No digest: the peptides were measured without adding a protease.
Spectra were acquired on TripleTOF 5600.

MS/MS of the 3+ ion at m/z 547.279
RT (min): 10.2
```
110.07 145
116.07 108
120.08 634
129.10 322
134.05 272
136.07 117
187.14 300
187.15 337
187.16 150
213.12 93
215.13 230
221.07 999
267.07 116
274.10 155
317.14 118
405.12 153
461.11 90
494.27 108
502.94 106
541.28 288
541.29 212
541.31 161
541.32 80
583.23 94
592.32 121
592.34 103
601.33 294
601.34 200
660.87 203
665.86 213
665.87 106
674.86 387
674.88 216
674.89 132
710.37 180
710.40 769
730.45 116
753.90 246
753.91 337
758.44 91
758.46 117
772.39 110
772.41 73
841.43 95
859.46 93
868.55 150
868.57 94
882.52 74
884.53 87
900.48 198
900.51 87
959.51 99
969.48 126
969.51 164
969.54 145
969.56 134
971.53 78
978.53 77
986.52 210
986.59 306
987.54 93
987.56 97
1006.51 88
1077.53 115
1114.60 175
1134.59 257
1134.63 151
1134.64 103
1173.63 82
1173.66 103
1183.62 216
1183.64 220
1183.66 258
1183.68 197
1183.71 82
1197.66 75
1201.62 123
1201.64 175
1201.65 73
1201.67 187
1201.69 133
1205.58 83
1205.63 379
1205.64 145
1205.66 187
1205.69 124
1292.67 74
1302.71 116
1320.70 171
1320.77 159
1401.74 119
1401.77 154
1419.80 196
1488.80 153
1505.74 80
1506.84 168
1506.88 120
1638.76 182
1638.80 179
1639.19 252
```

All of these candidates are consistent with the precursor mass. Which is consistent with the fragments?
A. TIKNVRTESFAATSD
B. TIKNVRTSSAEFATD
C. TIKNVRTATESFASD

C, peptide TIKNVRTATESFASD. How many b and y ions match? 7 for A, 7 for B and 12 for C.

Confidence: 99%
Interpreted peaks: 134.05 -> y1; 221.07 -> y2; 215.13 -> b2; 884.53 -> b8; 1114.60 -> b10; 1201.65 -> b11; 601.33 -> b11^2+; 674.86 -> b12^2+; 1419.80 -> b13; 710.40 -> b13^2+; 1506.84 -> b14; 753.90 -> b14^2+; 274.10 -> y3-H2O; 1183.64 -> b11-H2O; 592.32 -> b11-H2O^2+; 665.86 -> b12-H2O^2+; 1401.74 -> b13-H2O; 1488.80 -> b14-H2O; 187.15 -> a2; 1173.66 -> a11; 541.28 -> precursor-H2O^3+; 120.08 -> F immonium